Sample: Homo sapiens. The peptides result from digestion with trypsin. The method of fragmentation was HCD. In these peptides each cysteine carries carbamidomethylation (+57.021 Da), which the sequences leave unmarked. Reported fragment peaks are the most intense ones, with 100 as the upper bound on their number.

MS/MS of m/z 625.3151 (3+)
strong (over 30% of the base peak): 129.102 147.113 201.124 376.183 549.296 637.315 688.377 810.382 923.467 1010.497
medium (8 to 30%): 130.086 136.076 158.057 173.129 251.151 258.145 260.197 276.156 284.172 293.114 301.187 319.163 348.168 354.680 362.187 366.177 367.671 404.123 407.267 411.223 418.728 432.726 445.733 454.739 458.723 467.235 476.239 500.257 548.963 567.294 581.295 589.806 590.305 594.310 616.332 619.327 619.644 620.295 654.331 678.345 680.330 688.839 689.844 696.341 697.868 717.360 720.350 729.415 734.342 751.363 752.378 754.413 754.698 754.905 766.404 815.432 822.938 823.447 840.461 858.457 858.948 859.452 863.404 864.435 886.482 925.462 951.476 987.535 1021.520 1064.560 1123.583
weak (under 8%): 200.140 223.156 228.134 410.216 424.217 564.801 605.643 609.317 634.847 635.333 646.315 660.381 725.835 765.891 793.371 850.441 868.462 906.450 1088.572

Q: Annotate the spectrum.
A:
147.11	y1 +K
260.20	y2 +I
407.27	y3 +F
567.29	y4 +C
696.34	y5 +E
810.38	y6 +N
923.47	y7 +L
1010.50	y8 +S
1123.58	y9 +L
765.89	y12^2+ +RHN
815.43	y13^2+ +V
858.95	y14^2+ +S
158.06	b1 +[+43.0058]-N
500.26	b4 +SVR
637.32	b5 +H
319.16	b5^2+
751.36	b6 +N
376.18	b6^2+
864.44	b7 +L
432.73	b7^2+
951.48	b8 +S
476.24	b8^2+
1064.56	b9 +L
589.81	b10^2+ +N
654.33	b11^2+ +E
734.34	b12^2+ +C
129.10	y1-18
130.09	y1-17
906.45	y7-17
850.44	y14-17^2+
620.30	b5-17
367.67	b6-17^2+
424.22	b7-17^2+
467.24	b8-18^2+
581.30	b10-17^2+
725.84	b12-17^2+
619.64	precursor-17^3+
173.13	int LS-28
200.14	int NL-28
201.12	int LS
228.13	int NL
404.12	int NEC
590.31	b10^2+ isotope
859.45	y14^2+ isotope

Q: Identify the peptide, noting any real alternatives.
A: [+43.0058]-NSVRHNLSLNECFIK (firm)

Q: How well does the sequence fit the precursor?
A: From the calculated m/z, 625.3161, an error of -1.6 ppm follows.